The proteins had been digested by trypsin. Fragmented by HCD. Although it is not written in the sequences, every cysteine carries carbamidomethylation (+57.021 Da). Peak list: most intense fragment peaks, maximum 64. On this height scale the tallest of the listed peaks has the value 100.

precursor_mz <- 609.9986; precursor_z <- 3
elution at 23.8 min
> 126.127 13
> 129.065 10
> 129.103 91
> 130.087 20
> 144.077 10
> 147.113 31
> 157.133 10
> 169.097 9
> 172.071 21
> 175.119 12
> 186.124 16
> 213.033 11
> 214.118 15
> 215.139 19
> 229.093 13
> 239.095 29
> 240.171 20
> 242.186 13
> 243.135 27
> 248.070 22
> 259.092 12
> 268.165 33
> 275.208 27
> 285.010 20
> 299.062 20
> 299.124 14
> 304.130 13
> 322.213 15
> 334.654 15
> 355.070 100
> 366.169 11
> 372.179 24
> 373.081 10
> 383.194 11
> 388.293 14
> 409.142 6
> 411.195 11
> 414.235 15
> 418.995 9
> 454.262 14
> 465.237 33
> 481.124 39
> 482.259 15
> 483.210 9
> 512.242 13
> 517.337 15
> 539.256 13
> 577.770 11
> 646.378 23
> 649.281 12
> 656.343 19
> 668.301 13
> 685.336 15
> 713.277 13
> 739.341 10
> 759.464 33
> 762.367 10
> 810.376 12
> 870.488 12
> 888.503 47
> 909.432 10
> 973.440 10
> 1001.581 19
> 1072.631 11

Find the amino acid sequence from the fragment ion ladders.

The neutral mass is 1826.974 Da for the 3+ precursor at m/z 609.9986.

y series read C-terminus first; origin at water plus a proton (19.018):
y1 147.113: +128.095 = K
y2 275.208: +128.095 = K
y3 388.293: +113.085 = L/I
y4 517.337: +129.044 = E
y5 646.378: +129.041 = E
y6 759.464: +113.086 = L/I
y7 888.503: +129.039 = E
y8 1001.581: +113.078 = L/I
y9 1072.631: +71.050 = A
MH+ minus the last y ion: 755.35 = a stretch of undetermined residues

b ions, from the N-terminus, starting at a proton (1.007):
b? 172.071: +171.064 = a gap that may be G + N (this step gives no order)
b? 685.336: +513.265 = a stretch of undetermined residues

The complement of y 1072.631 lies 71.02 from b 685.336: A

That gives (171.064 Da)(513.265 Da)AALELEELKK; these steps do not settle the rest. I and L are not distinguished.

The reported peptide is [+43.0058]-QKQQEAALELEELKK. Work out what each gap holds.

171.064 = [+43.0058]-Q (calculated 171.064)
513.265 = KQQE (calculated 513.255)
Whole peptide: calculated 1826.974 Da, measured 1826.974.

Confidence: secure, 99%
Explained peaks: 129.103 = y1-H2O; 130.087 = y1-NH3; 144.077 = a1; 147.113 = y1; 172.071 = b1; 275.208 = y2; 334.654 = b5-NH3 2+; 372.179 = int ELE; 388.293 = y3; 411.195 = b3-NH3; 517.337 = y4; 539.256 = b4-NH3; 646.378 = y5; 656.343 = b11 2+; 668.301 = b5-NH3; 685.336 = b5; 739.341 = b6-NH3; 759.464 = y6; 810.376 = b7-NH3; 870.488 = y7-H2O; 888.503 = y7; 1001.581 = y8; 1072.631 = y9